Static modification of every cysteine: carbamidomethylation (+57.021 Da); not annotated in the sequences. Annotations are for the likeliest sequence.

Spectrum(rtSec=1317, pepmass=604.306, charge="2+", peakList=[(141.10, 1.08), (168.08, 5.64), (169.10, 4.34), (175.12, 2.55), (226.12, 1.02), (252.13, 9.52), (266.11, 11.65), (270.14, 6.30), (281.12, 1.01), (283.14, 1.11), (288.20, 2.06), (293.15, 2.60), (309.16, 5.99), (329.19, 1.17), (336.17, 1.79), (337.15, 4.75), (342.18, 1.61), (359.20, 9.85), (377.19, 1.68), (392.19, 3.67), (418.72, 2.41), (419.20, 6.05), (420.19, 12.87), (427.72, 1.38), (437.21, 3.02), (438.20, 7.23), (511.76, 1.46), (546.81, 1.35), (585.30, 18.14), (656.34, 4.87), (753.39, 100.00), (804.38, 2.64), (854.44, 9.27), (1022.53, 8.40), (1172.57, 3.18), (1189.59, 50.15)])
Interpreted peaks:
175.12,y1+
359.20,y3+
585.30,y5+
656.34,y6+
753.39,y7+
377.19,y7++
854.44,y8+
427.72,y8++
1022.53,y10+
511.76,y10++
283.14,b3+
342.18,y3-NH3+
418.72,y8-H2O++
419.20,y8-NH3++
168.08,b2-H2O+
266.11,b3-NH3+
336.17,b4-H2O+
337.15,b4-NH3+
437.21,b5-H2O+
438.20,b5-NH3+
141.10,int. PA-CO
169.10,int. PA
226.12,int. GPA
252.13,int. PAT-H2O
270.14,int. PAT
ID: QGPATPAPEPSR
ID confidence: almost certain
Elemental formula: C51H82N16O18 | Calculated mass: 1206.5993 Da | Intensity explained: 72% | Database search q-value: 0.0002 | Protein: Nitric oxide synthase 3 (NOS3, P29474) | Location: 29-40 | Species: Homo sapiens | Neutral mass: 1206.597 Da | Stretches of unproven order: Q1-G2, P8-E9, P10-S11

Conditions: Species in the dataset: Homo sapiens and Mus musculus. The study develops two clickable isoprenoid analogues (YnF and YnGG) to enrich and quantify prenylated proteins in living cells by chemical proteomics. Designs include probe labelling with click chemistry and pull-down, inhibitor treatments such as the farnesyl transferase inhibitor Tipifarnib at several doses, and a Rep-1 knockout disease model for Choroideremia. Digestion of the proteins employed trypsin. The mass spectrometer was Q Exactive.